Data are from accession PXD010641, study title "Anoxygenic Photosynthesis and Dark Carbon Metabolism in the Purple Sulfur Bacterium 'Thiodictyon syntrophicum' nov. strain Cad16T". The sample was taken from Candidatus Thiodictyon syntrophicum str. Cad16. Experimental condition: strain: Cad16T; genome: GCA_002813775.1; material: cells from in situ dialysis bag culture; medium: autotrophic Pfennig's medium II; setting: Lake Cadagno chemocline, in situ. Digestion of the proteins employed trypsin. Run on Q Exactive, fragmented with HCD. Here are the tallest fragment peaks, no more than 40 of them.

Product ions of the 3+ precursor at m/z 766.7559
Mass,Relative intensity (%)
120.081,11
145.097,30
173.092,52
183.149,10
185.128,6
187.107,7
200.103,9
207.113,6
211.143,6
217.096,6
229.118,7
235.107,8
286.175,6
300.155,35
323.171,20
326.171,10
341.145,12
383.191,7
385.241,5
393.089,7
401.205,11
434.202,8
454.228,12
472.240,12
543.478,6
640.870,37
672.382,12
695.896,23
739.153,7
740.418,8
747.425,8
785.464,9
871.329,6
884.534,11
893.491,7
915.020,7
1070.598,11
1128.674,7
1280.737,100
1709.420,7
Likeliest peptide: TALDAIFSAQPIDAVIHFAGLK
Confidence: highly likely, 90%
Competing matches: none found
PTMs: none; Chemical formula: C107H168N26O30; Calculated mass: 2297.2420 Da; Error: +1.7 ppm; Backbone bonds with an ion: 10 of 21; Protein: UDP-glucose 4-epimerase (THSYN_18385, A0A2K8UCD3); Neutral mass: 2297.246 Da
Marked peaks: {"1280.737": "y(12)", "173.092": "b(2)", "640.870": "y(12)²⁺", "300.155": "ALD internal", "145.097": "a(2)", "695.896": "y(13)-H2O²⁺", "472.240": "b(5)", "672.382": "y(6)", "454.228": "b(5)-H2O", "1070.598": "y(10)", "120.081": "Imm-F", "884.534": "y(8)", "401.205": "b(4)", "183.149": "PI-CO internal", "326.171": "PID internal", "785.464": "y(7)", "200.103": "AQ internal", "434.202": "FSAQ internal", "740.418": "y(14)²⁺", "235.107": "FS internal", "229.118": "LD internal", "383.191": "b(4)-H2O", "211.143": "PI internal", "207.113": "FS-CO internal", "286.175": "b(3)", "185.128": "AL internal", "217.096": "FS-H2O internal"}